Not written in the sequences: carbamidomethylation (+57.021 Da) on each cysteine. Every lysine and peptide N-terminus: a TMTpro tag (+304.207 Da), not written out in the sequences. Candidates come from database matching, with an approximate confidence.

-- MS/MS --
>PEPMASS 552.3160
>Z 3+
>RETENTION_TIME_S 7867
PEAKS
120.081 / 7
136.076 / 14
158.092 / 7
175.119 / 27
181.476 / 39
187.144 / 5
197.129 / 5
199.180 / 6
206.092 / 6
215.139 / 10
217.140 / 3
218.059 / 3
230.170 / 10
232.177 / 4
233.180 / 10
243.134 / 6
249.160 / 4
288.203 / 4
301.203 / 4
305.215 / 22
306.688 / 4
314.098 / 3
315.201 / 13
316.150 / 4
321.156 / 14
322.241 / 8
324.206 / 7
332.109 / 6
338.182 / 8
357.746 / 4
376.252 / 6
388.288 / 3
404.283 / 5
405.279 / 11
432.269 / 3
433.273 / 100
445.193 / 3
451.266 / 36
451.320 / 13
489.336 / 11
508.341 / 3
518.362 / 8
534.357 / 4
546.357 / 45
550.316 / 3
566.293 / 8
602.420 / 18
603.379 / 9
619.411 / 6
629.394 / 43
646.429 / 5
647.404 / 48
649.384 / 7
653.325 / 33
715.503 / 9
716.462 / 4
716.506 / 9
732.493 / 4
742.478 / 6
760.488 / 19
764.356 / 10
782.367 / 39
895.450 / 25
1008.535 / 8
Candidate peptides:
1. QLTLLESDLYR - 99%
Mods: only the fixed ones | Formula: C68[13C]7H124N16[15N]2O23 | Monoisotopic mass: 1653.9262 Da | Error: -0.0 ppm | Intensity explained: 70% | Stretches of unproven order: none
Annotation: y1 175.12 | y2 338.18 | y3 451.27 | y4 566.29 | y5 653.33 | y6 782.37 | y7 895.45 | y8 1008.54 | b1 433.27 | b2 546.36 | b3 647.40 | b4 760.49 | y1-NH3 158.09 | y2-NH3 321.16 | y6-H2O 764.36 | b3-H2O 629.39 | b4-H2O 742.48 | a1 405.28 | a2 518.36 | a3 619.41 | a4 732.49 | int. LT-CO 187.14 | int. LT-H2O 197.13 | int. LT 215.14 | int. LE 243.13 | int. ESD-H2O 314.10 | int. SDL 316.15 | int. ESD 332.11 | int. LESD 445.19 | imm Y 136.08 | tag ion 305.22

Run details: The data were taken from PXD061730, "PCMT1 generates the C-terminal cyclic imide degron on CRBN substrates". Organisms in this study: Homo sapiens and Mus musculus. The sample: run type: fraction series; material: hippocampus; tmt channels: wild type and Crbn knockout mice (4 each); fraction: 10. enzyme=trypsin. Instrument: Orbitrap Eclipse, HCD.